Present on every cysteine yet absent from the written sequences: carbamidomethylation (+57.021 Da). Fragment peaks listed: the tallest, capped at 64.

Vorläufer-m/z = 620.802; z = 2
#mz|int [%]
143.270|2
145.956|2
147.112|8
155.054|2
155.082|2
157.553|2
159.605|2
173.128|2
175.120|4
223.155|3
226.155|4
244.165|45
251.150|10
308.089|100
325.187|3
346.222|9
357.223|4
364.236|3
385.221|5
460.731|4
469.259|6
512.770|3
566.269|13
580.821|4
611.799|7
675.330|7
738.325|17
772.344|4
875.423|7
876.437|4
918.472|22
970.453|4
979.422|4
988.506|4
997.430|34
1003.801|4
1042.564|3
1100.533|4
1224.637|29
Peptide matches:
#1 FFRN(deam)GDTASPK	40%
Ion assignments:
147.112  y1
226.155  y2-H2O
244.165  y2
566.269  b4
611.799  prec-H2O 2+
675.330  y7
738.325  b6
772.344  y8-H2O
979.422  b9-H2O
997.430  b9

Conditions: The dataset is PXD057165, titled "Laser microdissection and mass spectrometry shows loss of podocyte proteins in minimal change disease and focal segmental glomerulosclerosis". Origin (species): Homo sapiens. Experimental condition: material: kidney glomeruli (laser-microdissected, FFPE biopsy); clinical group: minimal change disease. The peptides result from digestion with trypsin. Spectra were acquired on Q Exactive.